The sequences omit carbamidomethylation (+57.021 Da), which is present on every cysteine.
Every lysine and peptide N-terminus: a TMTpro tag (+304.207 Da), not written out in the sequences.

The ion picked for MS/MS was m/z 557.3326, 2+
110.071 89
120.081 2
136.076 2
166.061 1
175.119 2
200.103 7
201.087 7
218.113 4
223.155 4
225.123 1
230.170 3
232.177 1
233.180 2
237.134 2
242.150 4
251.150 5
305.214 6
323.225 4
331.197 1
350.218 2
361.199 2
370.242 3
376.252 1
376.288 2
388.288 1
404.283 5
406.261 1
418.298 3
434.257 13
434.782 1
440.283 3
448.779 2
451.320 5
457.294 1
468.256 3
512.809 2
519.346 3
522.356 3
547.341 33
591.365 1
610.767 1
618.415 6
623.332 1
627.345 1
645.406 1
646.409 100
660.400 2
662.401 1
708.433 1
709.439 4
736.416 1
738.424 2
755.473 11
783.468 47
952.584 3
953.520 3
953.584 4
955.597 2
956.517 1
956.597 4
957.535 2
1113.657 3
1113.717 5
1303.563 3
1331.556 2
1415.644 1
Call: EIVHIQA
Confidence in the match: low, 50%
Could also be: EIVHLQA, low, 50%
I/L variants: identical fragment masses.
Observed mass: 1112.651 Da
Interpreted peaks under the best match: 218.113 = y2, 331.197 = y3, 468.256 = y4, 434.257 = b1, 547.341 = b2, 646.409 = b3, 783.468 = b4, 448.779 = b5++, 512.809 = b6++, 200.103 = y2-H2O, 201.087 = y2-NH3, 406.261 = a1, 519.346 = a2, 618.415 = a3, 755.473 = a4, 1113.657 = precursor, 223.155 = HI-CO internal, 237.134 = VH internal, 242.150 = IQ internal, 251.150 = HI internal, 350.218 = IVH internal, 110.071 = imm H, 305.214 = cleaved tag

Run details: Species sampled: Rattus norvegicus. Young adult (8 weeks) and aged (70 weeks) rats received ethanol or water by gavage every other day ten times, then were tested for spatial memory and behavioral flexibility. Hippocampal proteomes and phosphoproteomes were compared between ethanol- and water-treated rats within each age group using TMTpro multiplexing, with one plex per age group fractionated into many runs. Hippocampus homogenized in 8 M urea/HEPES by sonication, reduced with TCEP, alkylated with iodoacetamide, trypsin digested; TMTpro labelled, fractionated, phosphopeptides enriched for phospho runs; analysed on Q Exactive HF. Conditions of this sample: material: hippocampus; time: aged (70 weeks old at start); tmt mix: ethanol gavage and water gavage rats; fraction: 19. Digest: trypsin. The mass spectrometer used for acquisition was Q Exactive HF.